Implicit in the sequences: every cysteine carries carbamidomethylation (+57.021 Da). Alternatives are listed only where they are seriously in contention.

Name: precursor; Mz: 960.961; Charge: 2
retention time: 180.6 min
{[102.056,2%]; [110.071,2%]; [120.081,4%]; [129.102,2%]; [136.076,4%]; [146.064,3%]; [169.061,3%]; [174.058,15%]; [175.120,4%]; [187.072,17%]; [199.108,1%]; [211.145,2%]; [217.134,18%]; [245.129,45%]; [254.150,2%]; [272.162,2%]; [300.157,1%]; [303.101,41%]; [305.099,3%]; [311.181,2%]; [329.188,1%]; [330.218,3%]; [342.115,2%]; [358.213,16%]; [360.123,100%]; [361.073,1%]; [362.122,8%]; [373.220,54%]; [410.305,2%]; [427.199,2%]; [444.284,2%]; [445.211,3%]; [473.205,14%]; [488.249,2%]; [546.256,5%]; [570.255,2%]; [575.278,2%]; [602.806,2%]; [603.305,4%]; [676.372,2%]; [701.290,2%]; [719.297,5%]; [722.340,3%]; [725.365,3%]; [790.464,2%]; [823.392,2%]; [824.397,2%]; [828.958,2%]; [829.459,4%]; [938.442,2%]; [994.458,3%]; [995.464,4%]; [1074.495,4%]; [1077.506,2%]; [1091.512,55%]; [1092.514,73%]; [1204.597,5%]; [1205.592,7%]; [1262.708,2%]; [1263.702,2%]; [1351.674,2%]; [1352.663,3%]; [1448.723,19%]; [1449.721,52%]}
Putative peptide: (ac)-MEGLPFLPGNTFSDPTR
Confidence: high
PTMs: acetylation on the N-terminus
Calculated mass: 1919.9087 Da
Backbone bonds with an ion: 14 of 16
Source protein: EF-hand domain-containing protein 1 (DPMN_021680, A0A9D4NPK1)
Position in protein: 1-17
Order not shown by the fragments: G9-N10, P15-T16
Peak annotations: b3+ = 360.123; y10+ M+1 = 1092.514; y10+ = 1091.512; y3+ = 373.220; int PF = 245.129; b2+ = 303.101; y13+ = 1448.723; int PF-CO = 217.134; int EG = 187.072; int LPF = 358.213; b1+ = 174.058; b4+ = 473.205; y10++ = 546.256; y11+ = 1204.597; y1+ = 175.120; Imm-F = 120.081; y9+ M+1 = 995.464; y10-NH3+ = 1074.495; int EG-H2O = 169.061; y9+ = 994.458; a1+ = 146.064; a4+ = 445.211; y6+ = 722.340; b3-H2O+ = 342.115; y11++ = 602.806; Imm-E = 102.056; y7+ M+1 = 824.397; y7+ = 823.392; y12+ = 1351.674; y5+ = 575.278; b5+ = 570.255; y4+ = 488.249; int LP = 211.145; int PT = 199.108; int EGL = 300.157

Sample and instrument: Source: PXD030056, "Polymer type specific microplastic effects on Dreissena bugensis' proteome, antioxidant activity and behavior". This sample is of Dreissena rostriformis bugensis origin. The sample: material: digestive gland. Protease: trypsin. Acquired on Q Exactive HF-X.